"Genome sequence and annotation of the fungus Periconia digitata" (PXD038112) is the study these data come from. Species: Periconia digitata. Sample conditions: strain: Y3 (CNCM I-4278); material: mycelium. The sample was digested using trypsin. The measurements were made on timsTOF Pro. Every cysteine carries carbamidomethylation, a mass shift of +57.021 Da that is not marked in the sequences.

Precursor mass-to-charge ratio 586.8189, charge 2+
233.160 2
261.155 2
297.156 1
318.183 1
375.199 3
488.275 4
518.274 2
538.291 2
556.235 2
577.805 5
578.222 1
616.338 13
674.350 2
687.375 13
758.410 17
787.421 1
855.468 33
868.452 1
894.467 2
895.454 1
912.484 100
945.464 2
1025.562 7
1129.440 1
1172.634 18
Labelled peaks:
375.20 → y3
488.28 → y4
616.34 → y5
687.38 → y6
758.41 → y7
855.47 → y8
912.48 → y9
1025.56 → y10
261.16 → b2
318.18 → b3
894.47 → y9-H2O
895.45 → y9-NH3
233.16 → a2
577.81 → precursor-H2O 2+
1172.63 → precursor
297.16 → GPAA internal
Top candidate: FIGPAAQLAER
Conf.: confident
Close rivals: none close
Modified residues: none
Chemical formula: C53H85N15O15
Calculated monoisotopic mass: 1171.6350 Da
Precursor mass error: -10.0 ppm
Backbone bonds with an ion: 8 of 10
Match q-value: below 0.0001
Species: Periconia digitata
Order not fixed by the main ion series: A9-R11